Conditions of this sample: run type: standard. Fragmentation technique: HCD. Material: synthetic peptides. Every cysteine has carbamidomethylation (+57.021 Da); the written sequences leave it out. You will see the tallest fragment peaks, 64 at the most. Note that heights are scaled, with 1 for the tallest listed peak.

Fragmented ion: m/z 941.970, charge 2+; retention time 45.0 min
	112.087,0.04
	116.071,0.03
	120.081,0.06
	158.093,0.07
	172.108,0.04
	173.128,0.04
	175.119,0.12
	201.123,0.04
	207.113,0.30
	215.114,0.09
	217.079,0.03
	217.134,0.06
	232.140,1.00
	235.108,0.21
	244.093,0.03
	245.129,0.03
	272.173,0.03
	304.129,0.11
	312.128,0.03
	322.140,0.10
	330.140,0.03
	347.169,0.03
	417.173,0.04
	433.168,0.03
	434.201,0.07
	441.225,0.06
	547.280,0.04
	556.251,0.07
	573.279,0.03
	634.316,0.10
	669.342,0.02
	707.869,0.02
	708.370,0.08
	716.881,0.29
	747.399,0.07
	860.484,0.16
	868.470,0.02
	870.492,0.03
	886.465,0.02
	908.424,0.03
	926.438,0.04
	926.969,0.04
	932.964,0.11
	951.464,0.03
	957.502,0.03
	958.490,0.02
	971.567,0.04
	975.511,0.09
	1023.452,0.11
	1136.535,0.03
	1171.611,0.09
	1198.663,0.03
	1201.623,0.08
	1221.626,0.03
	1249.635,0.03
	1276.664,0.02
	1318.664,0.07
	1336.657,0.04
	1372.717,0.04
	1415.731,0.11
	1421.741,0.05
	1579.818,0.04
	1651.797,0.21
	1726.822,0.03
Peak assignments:
y1 +R: 175.119
y2 +G: 232.140
y3 +D: 347.169
y4 +S: 434.201
y5 +I: 547.280
y6 +S: 634.316
y7 +L: 747.399
y8 +L: 860.484
y9 +D: 975.511
y13²⁺: 716.881
b2 +SF: 235.108
b3 +S: 322.140
b8: 908.424
b9 +D: 1023.452
b10 +L: 1136.535
b12 +LS: 1336.657
b15 +ISD: 1651.797
y1-NH3: 158.093
y2-NH3: 215.114
y3-NH3: 330.140
y4-NH3: 417.173
y9-H2O: 957.502
y9-NH3: 958.490
y11-NH3: 1171.611
y13-NH3: 1415.731
y13-H2O²⁺: 707.869
y13-NH3²⁺: 708.370
b3-H2O: 304.129
b4-H2O: 433.168
a2: 207.113
p-H2O²⁺: 932.964
int(LS-CO): 173.128
int(LS): 201.123
int(PF-CO): 217.134
int(PF): 245.129
int(PFGRD): 573.279
immonium R-NH3: 112.087
immonium F: 120.081
Candidate: SFSEPFGRDLLSISDGR
Assignment confidence: very high
Modifications: none | Theoretical neutral mass: 1881.9221 Da | Explained intensity: 81% | Backbone bonds with an ion: 12 of 16